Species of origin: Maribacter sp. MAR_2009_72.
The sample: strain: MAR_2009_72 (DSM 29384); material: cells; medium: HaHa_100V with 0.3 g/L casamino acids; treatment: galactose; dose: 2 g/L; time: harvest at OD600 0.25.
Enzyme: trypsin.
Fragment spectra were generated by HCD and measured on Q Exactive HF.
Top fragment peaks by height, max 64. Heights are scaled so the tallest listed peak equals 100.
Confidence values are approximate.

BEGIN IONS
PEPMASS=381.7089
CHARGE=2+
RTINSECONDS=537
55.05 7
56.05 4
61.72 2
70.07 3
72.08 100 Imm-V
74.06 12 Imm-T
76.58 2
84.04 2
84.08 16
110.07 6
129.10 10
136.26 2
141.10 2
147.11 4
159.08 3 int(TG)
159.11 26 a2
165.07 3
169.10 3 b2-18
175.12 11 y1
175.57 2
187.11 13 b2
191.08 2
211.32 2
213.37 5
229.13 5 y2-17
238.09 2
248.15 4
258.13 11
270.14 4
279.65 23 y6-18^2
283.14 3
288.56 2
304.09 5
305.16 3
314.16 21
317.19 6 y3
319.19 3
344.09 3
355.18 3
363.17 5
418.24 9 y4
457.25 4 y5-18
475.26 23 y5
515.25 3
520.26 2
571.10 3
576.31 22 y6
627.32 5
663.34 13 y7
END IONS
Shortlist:
1. VSTGTAAR 0.99
Mods: none
Molecular formula: C30H55N11O12
Calculated mass: 761.4032 Da
Precursor mass error: +0.1 ppm
Cleavages seen: 6 of 7
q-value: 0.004
Observed mass: 761.403 Da
Order not shown by the fragments: none